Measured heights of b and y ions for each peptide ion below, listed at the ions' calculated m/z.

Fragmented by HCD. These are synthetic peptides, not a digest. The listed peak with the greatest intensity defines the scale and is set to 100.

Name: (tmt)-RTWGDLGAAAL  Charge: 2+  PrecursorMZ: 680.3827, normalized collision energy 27
> 132.102: 5.0 y1+
> 203.139: 13.0 y2+
> 274.176: 3.0 y3+
> 386.271: 2.0 b1+
> 423.227: 53.0 b5++
> 479.769: 4.0 b6++
> 508.280: 4.0 b7++
> 515.319: 7.0 y6+
> 543.798: 27.0 b8++
> 579.317: 83.0 b9++
> 614.835: 100.0 b10++
> 845.447: 5.0 b5+
> 1086.589: 2.0 b8+
> 1157.626: 3.0 b9+

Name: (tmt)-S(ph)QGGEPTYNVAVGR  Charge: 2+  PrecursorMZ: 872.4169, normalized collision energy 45
> 175.119: 100.0 y1+
> 232.140: 40.0 y2+
> 331.209: 30.0 y3+
> 397.169: 21.0 b1+
> 402.246: 51.0 y4+
> 501.314: 29.0 y5+
> 582.249: 6.0 b3+
> 615.357: 23.0 y6+
> 639.270: 8.0 b4+
> 768.313: 39.0 b5+
> 778.421: 23.0 y7+
> 879.468: 10.0 y8+
> 976.521: 82.0 y9+
> 1105.564: 6.0 y10+
> 1162.585: 8.0 y11+
> 1219.607: 14.0 y12+

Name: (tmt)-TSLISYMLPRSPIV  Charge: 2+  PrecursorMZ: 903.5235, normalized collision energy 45
> 231.170: 20.0 y2+
> 328.223: 18.0 y3+
> 331.218: 55.0 b1+
> 415.255: 12.0 y4+
> 418.250: 100.0 b2+
> 531.334: 97.0 b3+
> 644.418: 51.0 b4+
> 668.409: 24.0 y6+
> 731.450: 77.0 b5+
> 781.493: 6.0 y7+
> 894.513: 35.0 b6+
> 912.534: 5.0 y8+
> 1025.554: 18.0 b7+
> 1075.597: 4.0 y9+
> 1138.638: 5.0 b8+
> 1162.629: 10.0 y10+
> 1275.713: 5.0 y11+
> 1475.829: 5.0 y13+

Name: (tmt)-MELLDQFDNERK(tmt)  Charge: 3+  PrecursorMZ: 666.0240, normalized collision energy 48
> 266.692: 11.0 y2++
> 331.213: 3.0 y3++
> 361.211: 41.0 b1+
> 376.276: 54.0 y1+
> 388.235: 23.0 y4++
> 445.748: 2.0 y5++
> 490.253: 100.0 b2+
> 532.377: 4.0 y2+
> 583.312: 5.0 y7++
> 603.337: 49.0 b3+
> 716.421: 12.0 b4+
> 775.462: 7.0 y4+
> 831.448: 23.0 b5+
> 890.489: 1.0 y5+
> 959.507: 3.0 b6+
> 1165.616: 2.0 y7+
> 1280.643: 2.0 y8+

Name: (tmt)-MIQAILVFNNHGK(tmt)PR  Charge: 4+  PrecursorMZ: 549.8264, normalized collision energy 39
> 175.119: 4.0 y1+
> 272.172: 12.0 y2+
> 343.729: 6.0 y4++
> 351.203: 1.0 y7+++
> 361.211: 33.0 b1+
> 400.226: 4.0 y8+++
> 412.259: 11.0 y5++
> 433.249: 2.0 y9+++
> 469.280: 10.0 y6++
> 474.295: 50.0 b2+
> 526.302: 26.0 y7++
> 599.836: 84.0 y8++
> 602.353: 80.0 b3+
> 629.430: 2.0 y3+
> 649.370: 69.0 y9++
> 673.390: 100.0 b4+
> 686.451: 10.0 y4+
> 705.912: 60.0 y10++
> 762.454: 6.0 y11++
> 786.474: 23.0 b5+
> 797.973: 3.0 y12++
> 823.510: 4.0 y5+
> 899.559: 5.0 b6+
> 937.553: 2.0 y6+
> 1051.596: 3.0 y7+
> 1198.664: 3.0 y8+

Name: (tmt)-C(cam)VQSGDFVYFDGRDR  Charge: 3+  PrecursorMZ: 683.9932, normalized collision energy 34
> 175.119: 45.5 y1+
> 252.138: 100.0 y4++
> 290.146: 4.5 y2+
> 383.186: 4.5 y6++
> 390.201: 18.2 b1+
> 464.717: 18.2 y7++
> 489.269: 13.6 b2+
> 503.268: 9.1 y4+
> 514.251: 4.5 y8++
> 587.786: 59.1 y9++
> 617.328: 18.2 b3+
> 704.360: 4.5 b4+
> 830.889: 4.5 y14++
> 876.408: 50.0 b6+
> 938.430: 18.2 b14++
> 1023.477: 18.2 b7+
> 1122.545: 9.1 b8+

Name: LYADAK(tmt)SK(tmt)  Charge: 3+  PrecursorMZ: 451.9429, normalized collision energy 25
> 277.155: 11.0 b2+
> 348.192: 2.0 b3+
> 376.276: 3.0 y1+
> 410.786: 6.0 y3++
> 446.305: 15.0 y4++
> 463.308: 7.0 y2+
> 503.818: 25.0 y5++
> 539.337: 100.0 y6++
> 620.869: 25.0 y7++

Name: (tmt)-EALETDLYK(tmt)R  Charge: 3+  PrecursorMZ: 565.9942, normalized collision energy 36
> 175.119: 14.0 y1+
> 266.692: 1.0 y2++
> 348.224: 2.0 y3++
> 359.213: 10.0 b1+
> 404.766: 100.0 y4++
> 430.250: 10.0 b2+
> 462.279: 3.0 y5++
> 512.803: 21.0 y6++
> 543.334: 15.0 b3+
> 577.324: 3.0 y7++
> 633.866: 4.0 y8++
> 669.385: 16.0 y9++
> 672.377: 18.0 b4+
> 695.440: 1.0 y3+
> 761.432: 13.0 b9++
> 773.424: 4.0 b5+
> 808.524: 1.0 y4+
> 888.451: 43.0 b6+
> 1001.535: 5.0 b7+
> 1024.599: 1.0 y6+